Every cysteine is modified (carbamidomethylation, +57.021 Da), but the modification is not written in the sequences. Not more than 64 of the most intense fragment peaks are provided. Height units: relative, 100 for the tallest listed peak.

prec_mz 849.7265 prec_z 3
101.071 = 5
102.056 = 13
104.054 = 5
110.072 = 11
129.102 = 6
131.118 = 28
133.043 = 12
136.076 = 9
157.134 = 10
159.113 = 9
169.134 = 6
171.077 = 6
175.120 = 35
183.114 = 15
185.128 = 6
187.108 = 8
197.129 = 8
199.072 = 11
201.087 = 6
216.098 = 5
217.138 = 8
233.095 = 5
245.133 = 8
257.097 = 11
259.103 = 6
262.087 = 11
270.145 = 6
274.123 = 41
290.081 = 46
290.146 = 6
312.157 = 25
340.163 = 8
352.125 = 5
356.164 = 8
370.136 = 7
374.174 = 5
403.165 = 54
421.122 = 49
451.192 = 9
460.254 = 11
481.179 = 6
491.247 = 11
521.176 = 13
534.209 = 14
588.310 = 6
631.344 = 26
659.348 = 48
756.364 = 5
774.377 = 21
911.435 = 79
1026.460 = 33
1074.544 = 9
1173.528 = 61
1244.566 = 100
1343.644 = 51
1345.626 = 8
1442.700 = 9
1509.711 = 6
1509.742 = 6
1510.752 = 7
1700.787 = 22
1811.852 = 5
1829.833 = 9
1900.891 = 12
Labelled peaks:
| m/z | ion |
|---|---|
| 175.120 | y1 +R |
| 290.146 | y2 +D |
| 460.254 | y4 +AV |
| 588.310 | y5 +Q |
| 659.348 | y6 +A |
| 774.377 | y7 +D |
| 911.435 | y8 +H |
| 1026.460 | y9 +D |
| 1173.528 | y10 +F |
| 1244.566 | y11 +A |
| 1343.644 | y12 +V |
| 1442.700 | y13 +V |
| 1700.787 | y17 |
| 1829.833 | y18 +E |
| 1900.891 | y19 +A |
| 274.123 | b2 +IC |
| 403.165 | b3 +E |
| 534.209 | b4 +M |
| 756.364 | y7-18 |
| 1811.852 | y18-18 |
| 157.134 | internal LA-28 |
| 159.113 | internal SV-28 |
| 185.128 | internal LA |
| 187.108 | internal SV |
| 201.087 | internal AE |
| 217.138 | internal ML-28 |
| 245.133 | internal ML |
| 259.103 | internal GGGS |
| 262.087 | internal CE-28 |
| 290.081 | internal CE |
| 356.164 | internal EML-18 |
| 374.174 | internal EML |
| 421.122 | internal CEM |
| 101.071 | imm. Q |
| 102.056 | imm. E |
| 104.054 | imm. M |
| 110.072 | imm. H |
| 133.043 | imm. C(cam) |
Putative peptide: ICEMLAEGGGSVVAFDHDAQAVDR, probability 99%
PTMs: only the fixed ones
Molecular formula: C106H167N31O38S2
Calculated monoisotopic mass: 2546.1530 Da
Explained intensity: 76%
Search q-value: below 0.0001
Protein match: Trk system potassium uptake protein TrkA (HMPREF9195_02003, A0AA87NKG9)
Position in protein: 19-42
Neutral mass: 2546.158 Da
Order taken from the database: I1-C2, G8-S11, A21-V22

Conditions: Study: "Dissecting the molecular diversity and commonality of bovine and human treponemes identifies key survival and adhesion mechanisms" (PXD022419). Recorded for this sample: material: cell pellet. Cleaved with trypsin. Acquisition instrument: Q Exactive.